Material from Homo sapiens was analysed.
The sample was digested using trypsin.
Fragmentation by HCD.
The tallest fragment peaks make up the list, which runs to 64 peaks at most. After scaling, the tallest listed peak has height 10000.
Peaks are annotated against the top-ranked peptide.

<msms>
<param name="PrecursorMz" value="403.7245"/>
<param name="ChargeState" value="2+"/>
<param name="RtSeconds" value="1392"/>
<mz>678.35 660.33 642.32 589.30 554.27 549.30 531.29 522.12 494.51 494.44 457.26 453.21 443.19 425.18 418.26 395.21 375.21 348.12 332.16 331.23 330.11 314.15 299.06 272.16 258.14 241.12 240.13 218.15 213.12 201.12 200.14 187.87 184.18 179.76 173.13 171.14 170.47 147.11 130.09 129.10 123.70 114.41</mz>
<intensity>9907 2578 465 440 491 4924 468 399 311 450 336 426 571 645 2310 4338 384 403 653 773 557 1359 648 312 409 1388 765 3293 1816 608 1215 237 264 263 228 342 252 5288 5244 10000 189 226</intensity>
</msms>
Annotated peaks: 147.11 y1 +K, 218.15 y2 +A, 331.23 y3 +L, 418.26 y4 +S, 549.30 y5 +M, 678.35 y6 +E, 258.14 b2 +KE, 589.30 b5 +MSL, 660.33 b6 +A, 129.10 y1-H2O, 130.09 y1-NH3, 200.14 y2-H2O, 201.12 y2-NH3, 531.29 y5-H2O, 240.13 b2-H2O, 241.12 b2-NH3, 642.32 b6-H2O, 395.21 precursor-NH3 2+, 272.16 internal SLA, 314.15 internal MSL-H2O, 330.11 internal EMS-H2O, 332.16 internal MSL, 348.12 internal EMS
Suggested sequence: KEMSLAK (almost certain, 99%)
PTMs: none
Elemental formula: C34H63N9O11S
Mass error: -2.9 ppm
Share of listed intensity explained: 87%
Precursor neutral mass: 805.434 Da
Residues the ladder does not order: none